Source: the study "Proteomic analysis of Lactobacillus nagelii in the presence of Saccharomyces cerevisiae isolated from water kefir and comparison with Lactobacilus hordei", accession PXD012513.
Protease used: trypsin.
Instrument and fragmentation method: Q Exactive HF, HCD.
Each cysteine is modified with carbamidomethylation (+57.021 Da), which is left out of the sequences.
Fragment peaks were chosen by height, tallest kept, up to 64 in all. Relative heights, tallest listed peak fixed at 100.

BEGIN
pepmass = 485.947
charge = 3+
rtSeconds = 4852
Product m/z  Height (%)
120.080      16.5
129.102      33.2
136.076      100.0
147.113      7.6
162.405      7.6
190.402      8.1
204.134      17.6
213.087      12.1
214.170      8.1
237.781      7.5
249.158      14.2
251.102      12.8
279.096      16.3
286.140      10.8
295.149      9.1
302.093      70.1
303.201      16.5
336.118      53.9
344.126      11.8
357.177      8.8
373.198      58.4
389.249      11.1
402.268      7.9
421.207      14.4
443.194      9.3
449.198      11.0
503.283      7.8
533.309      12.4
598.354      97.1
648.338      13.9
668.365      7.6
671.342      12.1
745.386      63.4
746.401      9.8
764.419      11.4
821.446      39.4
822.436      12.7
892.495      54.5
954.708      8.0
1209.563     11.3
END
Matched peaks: 147.113 y1, 204.134 y2, 303.201 y3, 402.268 y4, 533.309 y5, 648.338 y6, 745.386 y7, 373.198 y7²⁺, 598.354 b6, 129.102 y1-H2O, 344.126 internal PDM, 357.177 internal VAAD, 443.194 internal PDMV
Proposed peptides: {"KLVAADLPDMVVGK": "secure, 99%"}
Mods: none
Elemental formula: C65H114N16O19S
Intensity explained: 39%
Bonds covered: 8 of 13
Protein match: 1-(5-phosphoribosyl)-5-[(5-phosphoribosylamino)methylideneamino] imidazole-4-carboxamide isomerase (hisA, A0A3S6QQ65)
Protein's organism: Liquorilactobacillus hordei
Order not fixed by the main ion series: K1-D6
Likely also present: IGDYLAGDLFNKK [z=3] - 286.140 b3, 389.249 y3, 449.198 b4, 821.446 y7